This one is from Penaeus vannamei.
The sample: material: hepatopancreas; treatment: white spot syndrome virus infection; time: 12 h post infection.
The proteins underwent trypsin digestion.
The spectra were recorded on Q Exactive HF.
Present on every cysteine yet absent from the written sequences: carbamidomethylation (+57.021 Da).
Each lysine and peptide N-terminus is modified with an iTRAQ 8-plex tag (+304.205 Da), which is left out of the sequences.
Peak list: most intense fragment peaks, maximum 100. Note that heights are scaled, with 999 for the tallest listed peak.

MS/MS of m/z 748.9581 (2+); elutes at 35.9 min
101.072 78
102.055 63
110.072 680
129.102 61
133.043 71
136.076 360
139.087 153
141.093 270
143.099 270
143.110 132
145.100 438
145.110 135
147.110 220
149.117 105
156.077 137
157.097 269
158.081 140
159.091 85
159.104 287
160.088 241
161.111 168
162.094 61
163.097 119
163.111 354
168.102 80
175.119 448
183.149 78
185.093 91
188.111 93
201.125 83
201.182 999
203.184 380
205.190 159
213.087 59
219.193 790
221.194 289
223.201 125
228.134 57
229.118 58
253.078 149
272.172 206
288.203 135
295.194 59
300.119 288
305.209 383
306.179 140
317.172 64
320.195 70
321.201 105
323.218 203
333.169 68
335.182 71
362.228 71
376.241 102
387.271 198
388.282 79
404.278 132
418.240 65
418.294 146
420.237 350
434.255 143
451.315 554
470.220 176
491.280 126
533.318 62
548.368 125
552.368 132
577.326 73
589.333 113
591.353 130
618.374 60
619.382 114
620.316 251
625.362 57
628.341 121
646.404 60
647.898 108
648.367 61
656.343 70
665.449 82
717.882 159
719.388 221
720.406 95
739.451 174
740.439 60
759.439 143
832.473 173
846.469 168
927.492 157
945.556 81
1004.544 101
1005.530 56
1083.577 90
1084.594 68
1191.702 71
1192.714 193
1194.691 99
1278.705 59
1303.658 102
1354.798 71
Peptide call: DAEVILTK 0.85
Error: -3.7 ppm; Explained intensity: 13%; Neutral mass: 1495.902 Da; Peptide ends: one end was not made by the enzyme; Residues whose order the peaks leave open: none
Labelled peaks: 451.315: y1, 420.237: b1, 620.316: b3, 719.388: b4, 832.473: b5, 552.368: y2, 491.280: b2, 665.449: y3, 945.556: b6, 102.055: immonium E, 740.439: prec-NH3^2